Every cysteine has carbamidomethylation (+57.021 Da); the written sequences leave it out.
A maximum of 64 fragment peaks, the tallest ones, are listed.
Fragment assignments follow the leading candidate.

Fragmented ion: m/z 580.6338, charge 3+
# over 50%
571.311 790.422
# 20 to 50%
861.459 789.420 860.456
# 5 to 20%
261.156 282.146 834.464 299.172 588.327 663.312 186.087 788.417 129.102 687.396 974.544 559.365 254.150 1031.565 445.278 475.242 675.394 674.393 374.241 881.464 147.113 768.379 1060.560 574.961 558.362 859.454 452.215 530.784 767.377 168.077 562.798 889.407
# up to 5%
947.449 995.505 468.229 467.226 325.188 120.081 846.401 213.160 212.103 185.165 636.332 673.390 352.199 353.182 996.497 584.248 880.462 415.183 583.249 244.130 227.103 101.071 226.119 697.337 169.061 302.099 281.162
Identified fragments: imm(Q) (101.071), imm(F) (120.081), b4-H2O^2+ (226.119), b4-NH3 (452.215), y3 (475.242), y8^2+ (530.784), p-NH3^3+ (574.961), y4 (588.327), y10^2+ (636.332), b6-NH3 (663.312), y5 (687.396), y6 (834.464), b8-NH3 (889.407), y8 (1060.560)
Best match: (+26)-QEGKPNPEFVLHYR
Certainty: outside chance

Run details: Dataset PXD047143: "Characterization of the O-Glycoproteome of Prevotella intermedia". The sample was sourced from Prevotella intermedia ATCC 25611 = DSM 20706. Sample details: strain: ATCC 25611. Peptides were produced with trypsin as the protease. The instrument was Orbitrap Fusion Lumos.